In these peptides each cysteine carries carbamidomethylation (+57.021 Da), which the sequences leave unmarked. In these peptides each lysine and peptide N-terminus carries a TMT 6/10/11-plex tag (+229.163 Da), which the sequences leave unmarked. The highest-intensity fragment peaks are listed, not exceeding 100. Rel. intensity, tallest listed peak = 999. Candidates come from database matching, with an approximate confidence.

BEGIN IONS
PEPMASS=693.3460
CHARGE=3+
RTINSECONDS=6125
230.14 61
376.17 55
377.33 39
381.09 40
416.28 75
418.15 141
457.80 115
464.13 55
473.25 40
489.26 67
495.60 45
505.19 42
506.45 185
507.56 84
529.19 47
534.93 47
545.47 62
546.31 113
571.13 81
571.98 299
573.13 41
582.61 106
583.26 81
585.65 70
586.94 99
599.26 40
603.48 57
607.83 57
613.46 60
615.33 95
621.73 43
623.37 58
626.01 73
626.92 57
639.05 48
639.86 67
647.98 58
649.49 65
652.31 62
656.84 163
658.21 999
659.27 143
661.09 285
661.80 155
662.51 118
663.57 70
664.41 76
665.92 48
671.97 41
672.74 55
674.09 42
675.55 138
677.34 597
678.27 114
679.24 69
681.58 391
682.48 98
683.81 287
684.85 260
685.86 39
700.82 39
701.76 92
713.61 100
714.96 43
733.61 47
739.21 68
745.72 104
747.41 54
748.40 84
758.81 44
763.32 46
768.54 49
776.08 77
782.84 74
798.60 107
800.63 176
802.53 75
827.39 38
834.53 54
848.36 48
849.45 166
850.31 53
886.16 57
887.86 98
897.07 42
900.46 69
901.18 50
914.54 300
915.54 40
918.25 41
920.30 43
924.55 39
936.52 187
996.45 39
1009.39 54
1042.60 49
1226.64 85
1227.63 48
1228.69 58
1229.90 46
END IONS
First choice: SVSPTVNPMSTAMQNER
Certainty: almost certain
Molecular formula: C82[13C]4H145N24[15N]O30S2
Calculated monoisotopic mass: 2077.0135 Da
Matched intensity: 33%
Bond coverage: 11 of 16
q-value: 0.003
Protein's organism: Homo sapiens
Measured neutral mass: 2077.016 Da
Marked peaks:
m/z 677.34: y5+
m/z 914.54: b7+
m/z 571.98: b9++
m/z 936.52: y8+
m/z 506.45: b8++
m/z 800.63: b6+
m/z 849.45: y7+
m/z 656.84: b11-H2O++
m/z 418.15: y3+
m/z 457.80: b7++
m/z 678.27: y5+ iso1
m/z 546.31: y4+
m/z 887.86: b15++
m/z 615.33: b10++
m/z 701.76: b12++
m/z 748.40: y6+
m/z 583.26: y10++
m/z 416.28: b2+
m/z 639.86: y11++
m/z 850.31: y7+ iso1
m/z 665.92: b11++
m/z 915.54: b7+ iso1

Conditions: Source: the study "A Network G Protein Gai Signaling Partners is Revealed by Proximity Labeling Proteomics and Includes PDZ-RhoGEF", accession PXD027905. This one is from Homo sapiens. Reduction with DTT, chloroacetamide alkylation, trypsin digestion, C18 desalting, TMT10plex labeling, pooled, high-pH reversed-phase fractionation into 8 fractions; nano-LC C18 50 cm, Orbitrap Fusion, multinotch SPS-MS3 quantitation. Cleavage enzyme: trypsin. Instrument: Orbitrap Fusion (fragmentation by CID). Fragment tolerance: 0.5 m/z.